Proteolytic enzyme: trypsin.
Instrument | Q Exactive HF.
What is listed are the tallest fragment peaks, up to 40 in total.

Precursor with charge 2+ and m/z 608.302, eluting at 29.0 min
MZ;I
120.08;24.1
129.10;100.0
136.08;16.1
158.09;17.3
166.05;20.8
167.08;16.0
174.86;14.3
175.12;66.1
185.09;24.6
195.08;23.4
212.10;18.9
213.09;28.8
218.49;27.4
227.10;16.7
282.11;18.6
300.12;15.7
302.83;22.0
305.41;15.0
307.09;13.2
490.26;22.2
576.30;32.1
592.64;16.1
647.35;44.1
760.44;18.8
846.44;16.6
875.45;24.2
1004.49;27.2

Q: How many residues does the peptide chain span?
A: Number of residues: 11.

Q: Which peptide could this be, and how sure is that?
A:
#1 NPEDLASQSVR [very strong]

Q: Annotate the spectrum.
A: {"y1-NH3": 158.09, "y1": 175.12, "b2-NH3": 195.08, "b2": 212.10, "y5": 576.30, "y6": 647.35, "y7": 760.44, "y8": 875.45, "y9": 1004.49}

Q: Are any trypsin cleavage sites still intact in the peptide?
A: No, none.